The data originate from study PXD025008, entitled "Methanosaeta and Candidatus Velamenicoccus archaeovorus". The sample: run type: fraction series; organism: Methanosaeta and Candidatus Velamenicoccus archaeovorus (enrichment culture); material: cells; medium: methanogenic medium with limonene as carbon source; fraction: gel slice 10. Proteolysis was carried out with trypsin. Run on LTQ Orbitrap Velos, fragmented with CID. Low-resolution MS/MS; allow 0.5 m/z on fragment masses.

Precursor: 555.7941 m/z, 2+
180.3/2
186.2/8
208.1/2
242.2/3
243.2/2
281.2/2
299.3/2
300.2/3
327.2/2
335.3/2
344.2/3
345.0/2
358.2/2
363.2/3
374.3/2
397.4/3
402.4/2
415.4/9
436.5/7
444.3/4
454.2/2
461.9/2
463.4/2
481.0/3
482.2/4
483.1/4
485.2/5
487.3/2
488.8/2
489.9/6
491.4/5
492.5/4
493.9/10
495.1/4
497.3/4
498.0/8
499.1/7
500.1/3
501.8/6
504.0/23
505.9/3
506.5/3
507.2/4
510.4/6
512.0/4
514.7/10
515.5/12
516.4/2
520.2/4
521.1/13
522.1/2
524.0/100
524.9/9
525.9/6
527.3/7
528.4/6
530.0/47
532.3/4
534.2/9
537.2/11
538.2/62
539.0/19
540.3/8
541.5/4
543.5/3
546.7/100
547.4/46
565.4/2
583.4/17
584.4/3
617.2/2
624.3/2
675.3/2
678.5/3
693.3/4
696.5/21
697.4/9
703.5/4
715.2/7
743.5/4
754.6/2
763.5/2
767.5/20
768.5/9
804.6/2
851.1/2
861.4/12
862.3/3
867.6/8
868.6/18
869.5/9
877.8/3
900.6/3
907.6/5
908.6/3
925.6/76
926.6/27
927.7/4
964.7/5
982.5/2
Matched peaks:
m/z 335.3: y3 +TSK
m/z 583.4: y5 +M[Oxidation]T
m/z 696.5: y6 +I
m/z 767.5: y7 +A
m/z 868.6: y8 +T
m/z 925.6: y9 +G
m/z 186.2: b2 +GK
m/z 415.4: b5 +GTA
m/z 964.7: b10
m/z 565.4: y5-H2O
m/z 678.5: y6-H2O
m/z 907.6: y9-H2O
m/z 327.2: b4-NH3
m/z 397.4: b5-H2O
m/z 510.4: b6-H2O
m/z 546.7: p-H2O 2+
m/z 584.4: y5 isotope
m/z 697.4: y6 isotope
m/z 768.5: y7 isotope
m/z 869.5: y8 isotope
m/z 926.6: y9 isotope
Proposed peptides:
#1 GKGTAIM[Oxidation]TTSK - 99%
PTMs: oxidation on M7
Precursor mass error: -1.3 ppm